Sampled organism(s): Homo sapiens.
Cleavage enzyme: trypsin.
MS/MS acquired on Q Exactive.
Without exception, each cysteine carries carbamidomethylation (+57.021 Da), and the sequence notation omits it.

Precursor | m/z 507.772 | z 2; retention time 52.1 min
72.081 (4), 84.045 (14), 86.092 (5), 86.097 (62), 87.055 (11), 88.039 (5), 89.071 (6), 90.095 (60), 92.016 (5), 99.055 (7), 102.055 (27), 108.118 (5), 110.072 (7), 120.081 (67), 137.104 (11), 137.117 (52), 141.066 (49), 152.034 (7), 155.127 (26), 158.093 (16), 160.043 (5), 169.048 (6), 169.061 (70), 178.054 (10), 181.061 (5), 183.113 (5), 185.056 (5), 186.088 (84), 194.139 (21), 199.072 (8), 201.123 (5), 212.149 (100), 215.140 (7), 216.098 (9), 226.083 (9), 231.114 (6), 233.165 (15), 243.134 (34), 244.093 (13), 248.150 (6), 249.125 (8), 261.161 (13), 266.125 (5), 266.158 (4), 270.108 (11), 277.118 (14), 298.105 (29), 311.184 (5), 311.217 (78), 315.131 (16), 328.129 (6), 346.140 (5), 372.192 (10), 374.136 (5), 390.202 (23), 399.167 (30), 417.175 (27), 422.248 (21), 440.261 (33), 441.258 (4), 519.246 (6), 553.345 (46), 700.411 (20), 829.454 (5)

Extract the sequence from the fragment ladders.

The precursor at m/z 507.772, charge 2+, has a neutral mass of 1013.529 Da.

For the y series, read from the C-terminus and start from water plus a proton (19.018):
y1 155.127: +136.109 = K(+8.01)
y2 212.149: +57.022 = G
y3 311.217: +99.068 = V
y4 440.261: +129.044 = E
y5 553.345: +113.084 = L/I
y6 700.411: +147.066 = F
y7 829.454: +129.043 = E
Gap from the last y ion to MH+: 185.08 = a gap that could be A + N, or G + Q

b ions, from the N-terminus, starting at a proton (1.007):
b2 186.088: +185.081 = a gap that could be A + N, or G + Q
b3 315.131: +129.043 = E

Putting the steps together: [185.081 Da]EFLEVGK[+8.0142]. This is not a full sequence. Leu and Ile weigh the same, so both are written L.

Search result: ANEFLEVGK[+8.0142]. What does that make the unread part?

The gap of 185.081 is AN, calculated 185.080.
Its calculated mass is 1013.527 Da, and the precursor gives 1013.529.

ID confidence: secure, 99%
Fragment annotation: 212.149 (y2), 186.088 (b2), 311.217 (y3), 169.061 (b2-NH3), 120.081 (imm F), 86.097 (imm L/I), 137.117 (y1-H2O), 553.345 (y5), 243.134 (int(LE)), 440.261 (y4), 298.105 (b3-NH3), 102.055 (imm E), 155.127 (y1), 390.202 (int(EFL)), 422.248 (y4-H2O), 194.139 (y2-H2O), 700.411 (y6), 158.093 (a2), 315.131 (b3), 233.165 (int(FL-CO)), 84.045 (imm E-H2O), 277.118 (int(EF)), 244.093 (int(NE)), 261.161 (int(FL)), 87.055 (imm N), 372.192 (int(EFL-H2O)), 216.098 (int(NE-CO)), 226.083 (int(NE-H2O)), 249.125 (int(EF-CO)), 215.140 (int(LE-CO)), 519.246 (int(EFLE)), 829.454 (y7), 72.081 (imm V)